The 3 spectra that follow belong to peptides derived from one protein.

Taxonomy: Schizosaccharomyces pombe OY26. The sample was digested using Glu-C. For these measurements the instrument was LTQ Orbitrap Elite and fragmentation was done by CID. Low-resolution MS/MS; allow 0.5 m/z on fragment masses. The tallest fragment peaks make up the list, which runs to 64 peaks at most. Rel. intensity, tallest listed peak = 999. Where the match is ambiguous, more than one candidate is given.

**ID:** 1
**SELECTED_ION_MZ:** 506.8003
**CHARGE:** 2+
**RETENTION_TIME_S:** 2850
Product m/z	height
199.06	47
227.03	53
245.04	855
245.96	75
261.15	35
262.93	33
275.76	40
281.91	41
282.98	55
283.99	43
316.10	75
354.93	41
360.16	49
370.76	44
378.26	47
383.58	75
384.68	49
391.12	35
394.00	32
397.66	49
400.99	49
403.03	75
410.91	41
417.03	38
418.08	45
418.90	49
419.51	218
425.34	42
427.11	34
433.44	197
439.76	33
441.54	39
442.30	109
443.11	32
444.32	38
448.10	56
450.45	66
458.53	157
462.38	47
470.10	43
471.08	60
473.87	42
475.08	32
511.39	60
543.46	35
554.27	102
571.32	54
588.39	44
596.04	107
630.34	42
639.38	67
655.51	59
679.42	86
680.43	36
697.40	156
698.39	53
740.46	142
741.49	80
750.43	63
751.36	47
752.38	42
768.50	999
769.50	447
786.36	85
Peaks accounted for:
mz,ion
768.50,b6
245.04,y2
769.50,b6 M+1
433.44,b7 2+
697.40,b5
740.46,a6
679.42,b5-H2O
786.36,y6
316.10,y3
750.43,b6-H2O
511.39,b4
698.39,b5 M+1
199.06,a2
630.34,y5
Best candidate: IIRKWAPE
Estimated probability: 99%

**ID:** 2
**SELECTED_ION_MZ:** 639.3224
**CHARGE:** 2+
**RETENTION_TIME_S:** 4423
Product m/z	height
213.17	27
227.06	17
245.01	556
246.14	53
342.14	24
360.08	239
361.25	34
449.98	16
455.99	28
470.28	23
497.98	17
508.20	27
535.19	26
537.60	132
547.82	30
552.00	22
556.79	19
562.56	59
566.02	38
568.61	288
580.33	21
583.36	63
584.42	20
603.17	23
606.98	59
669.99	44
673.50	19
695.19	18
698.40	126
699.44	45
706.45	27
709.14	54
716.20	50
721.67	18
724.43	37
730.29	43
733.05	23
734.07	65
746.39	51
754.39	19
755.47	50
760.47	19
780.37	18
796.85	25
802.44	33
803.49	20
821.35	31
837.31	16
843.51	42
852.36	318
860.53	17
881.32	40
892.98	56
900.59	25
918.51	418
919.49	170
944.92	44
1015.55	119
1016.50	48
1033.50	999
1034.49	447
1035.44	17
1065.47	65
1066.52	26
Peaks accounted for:
mz,ion
1033.50,b9
245.01,y2
1034.49,b9 M+1
918.51,b8
360.08,y3
919.49,b8 M+1
698.40,b6
1015.55,b9-H2O
1065.47,y9
583.36,b5
755.47,b7
699.44,b6 M+1
361.25,y3 M+1
213.17,b2
1066.52,y9 M+1
342.14,y3-H2O
470.28,b4
580.33,y5
584.42,b5 M+1
Best candidate: VLTRLDGYDPE
Estimated probability: 99%

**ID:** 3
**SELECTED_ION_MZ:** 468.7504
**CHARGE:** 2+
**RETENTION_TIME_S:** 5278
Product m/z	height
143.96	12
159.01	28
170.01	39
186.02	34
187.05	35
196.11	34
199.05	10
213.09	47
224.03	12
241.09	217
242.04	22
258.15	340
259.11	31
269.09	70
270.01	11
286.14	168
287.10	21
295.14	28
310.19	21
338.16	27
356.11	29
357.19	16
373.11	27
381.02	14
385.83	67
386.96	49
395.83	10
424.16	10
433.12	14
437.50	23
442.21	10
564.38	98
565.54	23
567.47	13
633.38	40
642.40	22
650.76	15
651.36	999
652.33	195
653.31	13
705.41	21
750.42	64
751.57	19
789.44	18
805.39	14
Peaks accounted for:
mz,ion
651.36,y5
258.15,a2
652.33,y5 M+1
286.14,b2
564.38,y4
269.09,b2-NH3
750.42,y6
633.38,y5-H2O
295.14,y2
373.11,b3
565.54,y4 M+1
642.40,b5
751.57,y6 M+1
789.44,b6
Best candidate: WVSLRFE
Estimated probability: 99%

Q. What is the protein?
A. Serine--tRNA ligase, cytoplasmic (SPAC29A4.15, O14018).

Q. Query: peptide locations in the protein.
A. WVSLRFE (42-48), IIRKWAPE (127-134), VLTRLDGYDPE (149-159).

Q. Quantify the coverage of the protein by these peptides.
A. Of the 450 residues in the protein, the peptides cover 26, or 6%.